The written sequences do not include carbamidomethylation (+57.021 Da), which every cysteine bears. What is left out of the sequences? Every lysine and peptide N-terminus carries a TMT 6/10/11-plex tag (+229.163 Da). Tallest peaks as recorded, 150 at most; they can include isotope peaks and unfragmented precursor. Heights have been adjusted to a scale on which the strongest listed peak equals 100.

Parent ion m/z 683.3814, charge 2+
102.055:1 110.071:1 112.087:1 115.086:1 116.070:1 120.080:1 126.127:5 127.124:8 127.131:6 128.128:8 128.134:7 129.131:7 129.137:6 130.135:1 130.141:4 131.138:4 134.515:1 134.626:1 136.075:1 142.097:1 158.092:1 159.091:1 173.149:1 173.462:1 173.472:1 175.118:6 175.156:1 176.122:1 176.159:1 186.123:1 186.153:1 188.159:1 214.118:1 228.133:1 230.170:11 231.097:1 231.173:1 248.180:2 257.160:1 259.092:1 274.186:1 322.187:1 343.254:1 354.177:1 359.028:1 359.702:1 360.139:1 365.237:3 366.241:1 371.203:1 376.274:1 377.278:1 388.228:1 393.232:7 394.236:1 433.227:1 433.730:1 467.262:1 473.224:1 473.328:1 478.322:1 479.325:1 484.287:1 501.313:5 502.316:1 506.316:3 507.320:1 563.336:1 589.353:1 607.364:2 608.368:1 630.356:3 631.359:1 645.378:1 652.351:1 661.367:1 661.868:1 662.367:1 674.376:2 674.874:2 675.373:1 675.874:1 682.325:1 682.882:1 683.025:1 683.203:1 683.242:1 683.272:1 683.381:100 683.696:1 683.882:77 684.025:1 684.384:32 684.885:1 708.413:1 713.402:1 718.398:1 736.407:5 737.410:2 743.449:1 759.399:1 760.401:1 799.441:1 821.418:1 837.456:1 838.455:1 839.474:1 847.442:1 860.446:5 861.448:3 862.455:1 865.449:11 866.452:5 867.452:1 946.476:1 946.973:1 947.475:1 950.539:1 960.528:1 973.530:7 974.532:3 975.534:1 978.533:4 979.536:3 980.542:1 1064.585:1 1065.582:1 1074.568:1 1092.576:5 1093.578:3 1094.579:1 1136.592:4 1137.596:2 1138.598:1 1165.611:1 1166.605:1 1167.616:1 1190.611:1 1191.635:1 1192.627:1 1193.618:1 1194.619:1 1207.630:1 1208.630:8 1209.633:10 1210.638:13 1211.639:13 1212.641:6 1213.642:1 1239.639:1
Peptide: YITEELNVR - confident
Modifications: only the fixed ones; Monoisotopic mass: 1364.7503 Da; Protein's organism: Chaetomium thermophilum; Residues whose order the peaks leave open: none
What each peak is: y1 (175.12); y2 (274.19); y3 (388.23); y4 (501.31); y5 (630.36); y6 (759.40); y7 (860.45); y8 (973.53); b1 (393.23); b2 (506.32); b3 (607.36); b4 (736.41); b5 (865.45); b6 (978.53); b7 (1092.58); b8 (1191.64); y1-NH3 (158.09); y2-NH3 (257.16); y3-NH3 (371.20); y4-NH3 (484.29); b3-H2O (589.35); b4-H2O (718.40); b5-H2O (847.44); b6-H2O (960.53); b7-H2O (1074.57); a1 (365.24); a2 (478.32); a4 (708.41); a5 (837.46); a6 (950.54); a7 (1064.59); precursor-H2O 2+ (674.38); precursor 2+ (683.38); int NV-CO (186.12); int NV (214.12); int LN (228.13); int TE (231.10); int EE (259.09); int TEE (360.14); int ITEE (473.22); imm. E (102.06); imm. R-NH3 (112.09); imm. Y (136.08); cleaved tag (230.17); tag reporter (126.13); tag reporter (127.12); tag reporter (127.13); tag reporter (128.13); tag reporter (128.13); tag reporter (129.13); tag reporter (129.14); tag reporter (130.14); tag reporter (130.14); tag reporter (131.14); y1 13C (176.12); cleaved tag 13C (231.17); a1 13C (366.24); b1 13C (394.24); a2 13C (479.33); y4 13C (502.32); b2 13C (507.32); b3 13C (608.37); y5 13C (631.36); precursor-H2O 2+ 13C (674.87); precursor-H2O 2+ 13C2 (675.37); precursor-H2O 2+ 13C3 (675.87); precursor 2+ 13C (683.88); precursor 2+ 13C2 (684.38); precursor 2+ 13C3 (684.89); b4 13C (737.41); y6 13C (760.40); a5 13C (838.46); y7 13C (861.45); y7 13C2 (862.46); b5 13C (866.45); b5 13C2 (867.45); y8 13C (974.53); y8 13C2 (975.53); b6 13C (979.54); b6 13C2 (980.54); a7 13C (1065.58); b7 13C (1093.58); b7 13C2 (1094.58)

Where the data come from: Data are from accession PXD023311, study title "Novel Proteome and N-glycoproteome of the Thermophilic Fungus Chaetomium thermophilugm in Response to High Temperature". Source species: Thermochaetoides thermophila. Experimental condition: strain: CGMCC 3.17990; material: mycelium; medium: CCM medium; time: 3 days growth; temperature: 30, 50 and 55 °C mixed in one TMT set; fraction: 14. Enzymatic digestion was performed using trypsin. Instrument used: Q Exactive Plus. Fragmentation used: HCD.